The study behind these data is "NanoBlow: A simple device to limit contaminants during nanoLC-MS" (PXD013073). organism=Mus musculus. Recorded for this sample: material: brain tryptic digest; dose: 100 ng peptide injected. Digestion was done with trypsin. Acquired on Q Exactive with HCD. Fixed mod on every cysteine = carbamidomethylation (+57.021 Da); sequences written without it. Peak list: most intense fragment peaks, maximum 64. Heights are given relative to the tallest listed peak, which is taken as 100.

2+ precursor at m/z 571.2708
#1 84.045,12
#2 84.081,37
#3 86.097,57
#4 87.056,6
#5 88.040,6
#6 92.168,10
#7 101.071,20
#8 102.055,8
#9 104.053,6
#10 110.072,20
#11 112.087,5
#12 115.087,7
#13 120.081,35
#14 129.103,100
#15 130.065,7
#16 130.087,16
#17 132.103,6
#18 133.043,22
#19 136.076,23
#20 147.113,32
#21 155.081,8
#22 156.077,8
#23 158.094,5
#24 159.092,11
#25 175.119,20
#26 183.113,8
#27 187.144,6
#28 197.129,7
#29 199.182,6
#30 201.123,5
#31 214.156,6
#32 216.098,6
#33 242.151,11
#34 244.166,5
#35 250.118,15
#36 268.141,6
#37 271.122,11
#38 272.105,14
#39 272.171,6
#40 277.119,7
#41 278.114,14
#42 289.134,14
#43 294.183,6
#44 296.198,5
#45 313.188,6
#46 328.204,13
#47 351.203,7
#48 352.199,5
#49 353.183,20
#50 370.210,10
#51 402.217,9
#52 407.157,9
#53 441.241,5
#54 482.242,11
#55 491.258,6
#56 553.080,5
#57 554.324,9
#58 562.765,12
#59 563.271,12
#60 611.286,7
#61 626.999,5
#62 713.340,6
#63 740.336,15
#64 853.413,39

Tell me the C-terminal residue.
Lysine (K).

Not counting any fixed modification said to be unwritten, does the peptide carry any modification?
No, there is none to report.

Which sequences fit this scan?
CKLEEMGFK
Est. probability: 99%

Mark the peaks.
  84.045 immonium E-H2O
  84.081 immonium K-NH3
  86.097 immonium L/I
  102.055 immonium E
  104.053 immonium M
  120.081 immonium F
  129.103 y1-H2O+
  130.087 y1-NH3+
  133.043 a1+
  147.113 y1+
  271.122 b2-H2O+
  272.105 b2-NH3+
  289.134 b2+
  294.183 y2+
  351.203 y3+
  402.217 b3+
  482.242 y4+
  491.258 y8++
  562.765 precursor-NH3++
  563.271 precursor-NH3++ M+1
  611.286 y5+
  740.336 y6+
  853.413 y7+